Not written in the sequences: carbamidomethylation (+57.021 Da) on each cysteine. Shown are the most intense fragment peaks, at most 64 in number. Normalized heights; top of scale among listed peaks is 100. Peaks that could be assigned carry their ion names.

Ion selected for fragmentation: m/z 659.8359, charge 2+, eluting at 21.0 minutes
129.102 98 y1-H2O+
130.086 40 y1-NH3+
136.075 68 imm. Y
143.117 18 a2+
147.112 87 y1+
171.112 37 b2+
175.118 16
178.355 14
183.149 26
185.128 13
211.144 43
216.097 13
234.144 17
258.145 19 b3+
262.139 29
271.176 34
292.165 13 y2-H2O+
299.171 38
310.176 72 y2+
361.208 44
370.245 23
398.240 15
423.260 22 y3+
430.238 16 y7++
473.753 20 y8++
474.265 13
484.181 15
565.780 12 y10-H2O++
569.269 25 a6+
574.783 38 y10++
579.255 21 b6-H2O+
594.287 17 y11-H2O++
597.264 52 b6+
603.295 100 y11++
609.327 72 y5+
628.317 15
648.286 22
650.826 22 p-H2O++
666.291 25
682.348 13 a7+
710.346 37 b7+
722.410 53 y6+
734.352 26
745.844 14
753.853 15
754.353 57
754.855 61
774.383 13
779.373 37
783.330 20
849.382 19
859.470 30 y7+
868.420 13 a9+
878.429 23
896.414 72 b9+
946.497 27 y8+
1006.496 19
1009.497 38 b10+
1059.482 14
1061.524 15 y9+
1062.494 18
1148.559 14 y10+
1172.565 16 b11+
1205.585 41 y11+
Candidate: IGSDSHIGEIYK
Certainty: high
Other candidates: none
PTMs: none
Theoretical neutral mass: 1317.6565 Da
Precursor error: +0.6 ppm
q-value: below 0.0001

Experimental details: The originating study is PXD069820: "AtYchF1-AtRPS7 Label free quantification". Sampled organism(s): Arabidopsis thaliana. Conditions of this sample: material: whole seedlings; time: 11 days old. The proteins were cleaved with trypsin. Recorded with HCD fragmentation (instrument: Orbitrap Fusion Lumos).